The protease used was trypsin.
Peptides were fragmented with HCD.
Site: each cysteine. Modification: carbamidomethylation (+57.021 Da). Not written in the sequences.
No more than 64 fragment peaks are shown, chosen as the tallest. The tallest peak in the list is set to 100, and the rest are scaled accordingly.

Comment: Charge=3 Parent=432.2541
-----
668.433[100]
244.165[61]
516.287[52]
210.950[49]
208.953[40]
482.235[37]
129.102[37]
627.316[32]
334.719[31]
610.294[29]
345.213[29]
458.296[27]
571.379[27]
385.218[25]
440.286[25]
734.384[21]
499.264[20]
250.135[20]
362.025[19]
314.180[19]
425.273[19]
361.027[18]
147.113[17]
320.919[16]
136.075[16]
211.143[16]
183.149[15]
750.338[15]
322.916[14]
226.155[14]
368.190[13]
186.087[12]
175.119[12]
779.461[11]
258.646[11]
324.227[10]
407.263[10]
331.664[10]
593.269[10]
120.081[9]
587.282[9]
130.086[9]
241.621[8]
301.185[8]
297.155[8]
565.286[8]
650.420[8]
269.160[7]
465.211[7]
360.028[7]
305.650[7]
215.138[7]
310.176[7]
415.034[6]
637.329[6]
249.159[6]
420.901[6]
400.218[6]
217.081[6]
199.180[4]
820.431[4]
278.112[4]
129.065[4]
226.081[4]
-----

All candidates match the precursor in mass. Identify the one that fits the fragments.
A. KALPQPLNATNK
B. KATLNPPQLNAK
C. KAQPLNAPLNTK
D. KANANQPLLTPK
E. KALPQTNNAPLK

D

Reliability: very strong
Interpreted peaks: 147.113 -> y1+; 244.165 -> y2+; 345.213 -> y3+; 458.296 -> y4+; 571.379 -> y5+; 668.433 -> y6+; 334.719 -> y6++; 314.180 -> b3+; 385.218 -> b4+; 499.264 -> b5+; 250.135 -> b5++; 627.316 -> b6+; 129.102 -> y1-H2O+; 130.086 -> y1-NH3+; 226.155 -> y2-H2O+; 440.286 -> y4-H2O+; 650.420 -> y6-H2O+; 779.461 -> y7-NH3+; 297.155 -> b3-NH3+; 368.190 -> b4-NH3+; 482.235 -> b5-NH3+; 241.621 -> b5-NH3++; 610.294 -> b6-NH3+; 305.650 -> b6-NH3++; 820.431 -> b8-NH3+; 183.149 -> int PL-CO; 186.087 -> int AN; 211.143 -> int PL; 215.138 -> int LT; 324.227 -> int PLL; 425.273 -> int PLLT